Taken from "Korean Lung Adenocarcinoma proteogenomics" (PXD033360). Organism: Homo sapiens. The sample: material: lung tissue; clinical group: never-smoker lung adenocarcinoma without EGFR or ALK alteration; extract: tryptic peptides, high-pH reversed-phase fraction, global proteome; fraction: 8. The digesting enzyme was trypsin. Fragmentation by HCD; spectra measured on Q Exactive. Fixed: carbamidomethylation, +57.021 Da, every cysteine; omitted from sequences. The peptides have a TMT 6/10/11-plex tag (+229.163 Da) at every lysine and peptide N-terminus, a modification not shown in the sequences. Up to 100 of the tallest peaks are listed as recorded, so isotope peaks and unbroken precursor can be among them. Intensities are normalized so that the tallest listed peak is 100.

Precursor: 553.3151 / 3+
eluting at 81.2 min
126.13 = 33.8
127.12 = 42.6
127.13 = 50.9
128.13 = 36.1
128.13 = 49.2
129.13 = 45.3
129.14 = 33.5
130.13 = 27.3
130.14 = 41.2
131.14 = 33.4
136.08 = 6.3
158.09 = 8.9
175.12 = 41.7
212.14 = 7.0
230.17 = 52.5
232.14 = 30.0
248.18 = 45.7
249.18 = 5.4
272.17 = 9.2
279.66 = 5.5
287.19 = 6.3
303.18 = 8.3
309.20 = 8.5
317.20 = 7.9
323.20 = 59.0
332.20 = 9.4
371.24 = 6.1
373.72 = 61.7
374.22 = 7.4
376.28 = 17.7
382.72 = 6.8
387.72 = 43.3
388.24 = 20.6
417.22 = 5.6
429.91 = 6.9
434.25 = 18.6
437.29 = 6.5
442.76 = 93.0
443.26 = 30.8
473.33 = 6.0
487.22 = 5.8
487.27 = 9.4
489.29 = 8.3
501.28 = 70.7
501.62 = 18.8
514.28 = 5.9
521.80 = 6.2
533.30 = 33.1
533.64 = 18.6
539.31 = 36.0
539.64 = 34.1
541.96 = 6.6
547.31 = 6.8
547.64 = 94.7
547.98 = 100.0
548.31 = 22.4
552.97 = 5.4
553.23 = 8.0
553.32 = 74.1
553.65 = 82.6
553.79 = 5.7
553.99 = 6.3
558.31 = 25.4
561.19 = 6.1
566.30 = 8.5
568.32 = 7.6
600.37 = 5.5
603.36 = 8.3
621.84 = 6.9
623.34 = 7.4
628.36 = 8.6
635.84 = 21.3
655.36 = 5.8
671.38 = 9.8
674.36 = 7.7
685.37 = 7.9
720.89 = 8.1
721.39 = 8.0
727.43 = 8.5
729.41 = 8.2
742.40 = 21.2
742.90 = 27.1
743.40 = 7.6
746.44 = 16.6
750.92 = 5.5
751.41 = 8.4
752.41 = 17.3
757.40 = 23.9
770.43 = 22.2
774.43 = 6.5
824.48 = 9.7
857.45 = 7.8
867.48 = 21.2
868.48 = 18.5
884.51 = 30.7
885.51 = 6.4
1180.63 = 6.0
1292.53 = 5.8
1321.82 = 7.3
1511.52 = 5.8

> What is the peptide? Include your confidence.
SATREPPYRVPR
Confidence in the match: almost certain, 99%
Alternative assignments: nothing close

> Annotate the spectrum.
126.13  reporter
127.12  reporter
127.13  reporter
128.13  reporter
128.13  reporter
129.13  reporter
129.14  reporter
130.13  reporter
130.14  reporter
131.14  reporter
136.08  immonium Y
158.09  y1-NH3
175.12  y1
230.17  cleaved tag
272.17  y2
317.20  b1
323.20  b4^2+
371.24  y3
387.72  b5^2+
388.24  b2
417.22  int. PYR
434.25  y7-NH3^2+
442.76  y7^2+
443.26  y7^2+ M+1
489.29  b3
514.28  int. PPYR
547.31  prec-H2O^3+
547.64  prec-NH3^3+
547.98  prec-NH3^3+ M+1
548.31  prec-NH3^3+ M+2
553.32  prec^3+
553.65  prec^3+ M+1
553.99  prec^3+ M+2
566.30  b8^2+
628.36  b4-NH3
671.38  y11^2+
685.37  b10-NH3^2+
746.44  a5
757.40  b5-NH3
770.43  y6-NH3
774.43  b5
867.48  y7-NH3
868.48  y7-NH3 M+1
884.51  y7
885.51  y7 M+1

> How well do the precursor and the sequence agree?
Since the calculated m/z is 553.3160, the error works out to -1.7 ppm.